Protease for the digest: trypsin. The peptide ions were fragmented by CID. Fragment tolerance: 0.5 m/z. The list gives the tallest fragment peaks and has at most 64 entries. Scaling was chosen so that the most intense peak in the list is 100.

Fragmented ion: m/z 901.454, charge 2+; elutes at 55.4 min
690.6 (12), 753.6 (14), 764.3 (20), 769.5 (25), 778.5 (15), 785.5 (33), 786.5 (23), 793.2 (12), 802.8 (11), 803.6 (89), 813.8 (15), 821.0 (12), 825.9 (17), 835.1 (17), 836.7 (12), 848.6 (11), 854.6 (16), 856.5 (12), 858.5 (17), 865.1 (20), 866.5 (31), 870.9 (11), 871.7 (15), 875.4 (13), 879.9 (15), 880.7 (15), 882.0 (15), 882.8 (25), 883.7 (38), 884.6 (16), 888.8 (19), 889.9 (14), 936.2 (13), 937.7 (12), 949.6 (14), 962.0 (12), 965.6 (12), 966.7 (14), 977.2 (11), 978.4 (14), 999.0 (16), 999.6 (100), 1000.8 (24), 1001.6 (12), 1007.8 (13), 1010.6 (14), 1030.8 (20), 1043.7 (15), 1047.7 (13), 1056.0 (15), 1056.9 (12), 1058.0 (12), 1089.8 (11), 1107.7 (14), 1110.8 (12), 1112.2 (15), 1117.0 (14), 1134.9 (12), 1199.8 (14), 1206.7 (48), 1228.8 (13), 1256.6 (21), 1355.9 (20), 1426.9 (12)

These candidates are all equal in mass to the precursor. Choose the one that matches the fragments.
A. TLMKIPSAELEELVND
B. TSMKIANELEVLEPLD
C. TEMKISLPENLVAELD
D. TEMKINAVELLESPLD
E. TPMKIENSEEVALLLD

TEMKISLPENLVAELD, listed as C. Looking at matched b and y ions, we get 1 for A, 4 for B, 11 for C, 4 for D and 4 for E.

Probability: 99%
Assigned peaks: 690.6 b_6, 785.5 b_7-H2O, 803.6 b_7, 999.6 y_9, 1000.8 y_9 13C, 1199.8 y_11, 1256.6 b_11, 1355.9 b_12, 1426.9 b_13